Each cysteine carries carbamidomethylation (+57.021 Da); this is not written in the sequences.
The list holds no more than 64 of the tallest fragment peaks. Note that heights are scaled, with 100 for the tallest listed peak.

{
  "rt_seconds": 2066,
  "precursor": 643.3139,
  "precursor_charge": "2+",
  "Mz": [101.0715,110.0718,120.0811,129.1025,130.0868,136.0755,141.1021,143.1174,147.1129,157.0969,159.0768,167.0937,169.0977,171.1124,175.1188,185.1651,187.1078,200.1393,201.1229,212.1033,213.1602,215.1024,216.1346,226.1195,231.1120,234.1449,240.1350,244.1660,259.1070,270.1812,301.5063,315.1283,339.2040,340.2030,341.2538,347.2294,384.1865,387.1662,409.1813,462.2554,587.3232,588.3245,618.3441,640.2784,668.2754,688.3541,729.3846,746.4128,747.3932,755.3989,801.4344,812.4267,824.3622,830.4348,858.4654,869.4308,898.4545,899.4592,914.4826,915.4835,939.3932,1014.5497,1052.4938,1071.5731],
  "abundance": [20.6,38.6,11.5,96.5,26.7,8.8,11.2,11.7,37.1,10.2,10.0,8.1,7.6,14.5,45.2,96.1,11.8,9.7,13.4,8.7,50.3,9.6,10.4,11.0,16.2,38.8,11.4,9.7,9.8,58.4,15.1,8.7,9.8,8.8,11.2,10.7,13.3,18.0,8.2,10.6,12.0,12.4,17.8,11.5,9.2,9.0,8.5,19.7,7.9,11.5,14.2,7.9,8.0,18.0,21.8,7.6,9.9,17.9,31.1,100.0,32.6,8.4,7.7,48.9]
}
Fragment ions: 101.07 -> imm. Q | 110.07 -> imm. H | 120.08 -> imm. F | 129.10 -> y1-H2O | 130.09 -> y1-NH3 | 147.11 -> y1 | 216.13 -> y2-H2O | 231.11 -> a2 | 234.14 -> y2 | 259.11 -> b2 | 347.23 -> y3 | 387.17 -> b3 | 409.18 -> int. HGVD | 462.26 -> y4 | 618.34 -> y6 | 668.28 -> b6 | 755.40 -> y7 | 812.43 -> y8 | 824.36 -> b8 | 899.46 -> y9 | 939.39 -> b9
Call: [-17.0265]-QFQSGHGVDLSK, 99%
Calculated mass: 1284.6099 Da
Precursor mass error: +2.6 ppm
Explained intensity: 36%
Cleavages seen: 9 of 11
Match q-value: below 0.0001
Species: Streptomyces peucetius
Neutral mass: 1284.613 Da

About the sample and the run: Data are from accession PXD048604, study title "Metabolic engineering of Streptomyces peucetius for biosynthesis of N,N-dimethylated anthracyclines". The sample is from Streptomyces peucetius subsp. caesius. Protein digestion was performed with trypsin. Instrument: Q Exactive HF (fragmentation by HCD).